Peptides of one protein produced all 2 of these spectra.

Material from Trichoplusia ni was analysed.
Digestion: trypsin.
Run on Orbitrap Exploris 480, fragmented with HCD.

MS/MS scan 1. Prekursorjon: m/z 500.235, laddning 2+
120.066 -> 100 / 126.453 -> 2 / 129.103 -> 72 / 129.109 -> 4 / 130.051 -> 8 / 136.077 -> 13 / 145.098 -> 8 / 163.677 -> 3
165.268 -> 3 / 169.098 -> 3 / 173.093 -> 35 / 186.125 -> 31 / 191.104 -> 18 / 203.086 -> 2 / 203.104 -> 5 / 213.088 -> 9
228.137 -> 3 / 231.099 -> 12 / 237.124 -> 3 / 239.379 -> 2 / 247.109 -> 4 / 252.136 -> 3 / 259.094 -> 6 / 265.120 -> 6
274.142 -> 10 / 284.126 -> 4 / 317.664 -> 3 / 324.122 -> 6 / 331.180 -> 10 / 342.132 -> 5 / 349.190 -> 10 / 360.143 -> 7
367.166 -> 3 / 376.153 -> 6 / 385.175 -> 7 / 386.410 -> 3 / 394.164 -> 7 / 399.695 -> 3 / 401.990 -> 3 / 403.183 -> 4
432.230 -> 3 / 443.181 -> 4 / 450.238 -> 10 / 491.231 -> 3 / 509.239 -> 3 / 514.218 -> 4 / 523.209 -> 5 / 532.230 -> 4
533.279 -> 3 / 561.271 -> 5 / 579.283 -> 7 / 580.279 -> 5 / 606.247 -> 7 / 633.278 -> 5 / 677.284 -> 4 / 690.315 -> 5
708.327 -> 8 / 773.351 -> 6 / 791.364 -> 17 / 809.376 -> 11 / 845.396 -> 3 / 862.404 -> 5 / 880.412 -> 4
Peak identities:
y1 +T: 120.066
y2 +A: 191.104
b2 +GK: 186.125
b3 +Y: 349.190
b4 +T: 450.238
b5 +E: 579.283
b6 +E: 708.327
b7 +T: 809.376
b8 +A: 880.412
y2-H2O: 173.093
y3-H2O: 274.142
y4-H2O: 403.183
y5-H2O: 532.230
y6-H2O: 633.278
b2-NH3: 169.098
b3-H2O: 331.180
b4-H2O: 432.230
b5-H2O: 561.271
b6-H2O: 690.315
b7-H2O: 791.364
b8-H2O: 862.404
prec-H2O++: 491.231
int(TE-CO): 203.104
int(TE-H2O): 213.088
int(TE): 231.099
int(YT-CO): 237.124
int(YT-H2O): 247.109
int(EE): 259.094
int(YT): 265.120
int(TEE-H2O): 342.132
int(TEE): 360.143
int(YTE-H2O): 376.153
int(YTE): 394.164
int(YTEE): 523.209
imm(Y): 136.077
Likeliest peptide: GKYTEETAT
How sure: 99%

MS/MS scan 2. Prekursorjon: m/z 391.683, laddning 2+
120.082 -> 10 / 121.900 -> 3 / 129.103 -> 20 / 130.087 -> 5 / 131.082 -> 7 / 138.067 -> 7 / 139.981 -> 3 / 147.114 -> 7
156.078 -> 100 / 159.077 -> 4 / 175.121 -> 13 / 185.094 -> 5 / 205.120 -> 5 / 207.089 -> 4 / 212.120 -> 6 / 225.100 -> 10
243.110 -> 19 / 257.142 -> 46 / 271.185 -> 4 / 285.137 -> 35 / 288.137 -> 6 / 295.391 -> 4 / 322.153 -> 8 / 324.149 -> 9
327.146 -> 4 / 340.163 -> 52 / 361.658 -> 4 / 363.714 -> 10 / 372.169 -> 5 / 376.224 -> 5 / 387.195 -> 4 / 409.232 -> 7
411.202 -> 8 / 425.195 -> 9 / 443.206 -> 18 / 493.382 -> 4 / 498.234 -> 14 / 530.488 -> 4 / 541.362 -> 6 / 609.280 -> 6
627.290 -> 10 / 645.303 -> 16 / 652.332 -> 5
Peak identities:
y1 +H: 156.078
y2 +S: 243.110
y3 +P: 340.163
y4 +A: 411.202
y5 +S: 498.234
y6 +F: 645.303
b2 +HF: 285.137
b3 +S: 372.169
b4 +A: 443.206
b6 +PS: 627.290
y1-H2O: 138.067
y2-H2O: 225.100
y3-H2O: 322.153
b4-H2O: 425.195
b6-H2O: 609.280
a2: 257.142
int(SA-CO): 131.082
int(SA): 159.077
int(PS): 185.094
imm(F): 120.082
Likeliest peptide: HFSAPSH
How sure: 99%

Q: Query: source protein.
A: 60S ribosomal protein L26 (LOC113505833, A0A7E5WUF4).

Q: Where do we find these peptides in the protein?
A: HFSAPSH (18-24), GKYTEETAT (135-143).

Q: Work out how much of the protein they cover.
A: 16 out of 148 residues (11%).